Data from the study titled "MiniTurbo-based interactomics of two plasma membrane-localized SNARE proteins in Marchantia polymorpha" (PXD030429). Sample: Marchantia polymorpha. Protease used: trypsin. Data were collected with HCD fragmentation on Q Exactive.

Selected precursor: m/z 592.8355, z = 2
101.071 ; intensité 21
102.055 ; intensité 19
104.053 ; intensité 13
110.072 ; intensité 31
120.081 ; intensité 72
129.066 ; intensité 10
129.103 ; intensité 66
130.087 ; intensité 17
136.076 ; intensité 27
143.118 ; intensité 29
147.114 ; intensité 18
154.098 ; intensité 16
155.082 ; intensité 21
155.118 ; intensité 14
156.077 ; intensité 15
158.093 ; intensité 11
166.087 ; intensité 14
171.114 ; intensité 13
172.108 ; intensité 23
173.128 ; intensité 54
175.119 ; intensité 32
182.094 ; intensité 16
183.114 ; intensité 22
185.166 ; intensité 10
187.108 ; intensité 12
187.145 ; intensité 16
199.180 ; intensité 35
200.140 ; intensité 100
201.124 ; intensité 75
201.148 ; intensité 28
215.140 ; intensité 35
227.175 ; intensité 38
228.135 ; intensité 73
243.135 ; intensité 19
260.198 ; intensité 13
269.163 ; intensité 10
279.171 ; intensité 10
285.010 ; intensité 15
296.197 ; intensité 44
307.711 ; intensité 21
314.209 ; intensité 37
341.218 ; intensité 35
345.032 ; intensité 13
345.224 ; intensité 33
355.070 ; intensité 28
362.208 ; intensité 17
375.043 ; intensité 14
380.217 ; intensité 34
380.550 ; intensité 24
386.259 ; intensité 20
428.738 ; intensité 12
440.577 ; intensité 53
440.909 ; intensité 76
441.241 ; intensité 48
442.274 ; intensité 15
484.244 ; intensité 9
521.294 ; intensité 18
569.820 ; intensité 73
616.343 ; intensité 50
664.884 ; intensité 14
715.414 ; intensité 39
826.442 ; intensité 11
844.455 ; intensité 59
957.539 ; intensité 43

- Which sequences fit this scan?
  1. NLIEVGVDGLR 99%

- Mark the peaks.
  200.140 is a(2), 228.135 is b(2), 844.455 is y(8), 616.343 is y(6), 957.539 is y(9), 715.414 is y(7), 341.218 is b(3), 345.224 is y(3), 175.119 is y(1), 102.055 is immonium E, 826.442 is y(8)-H2O, 158.093 is y(1)-NH3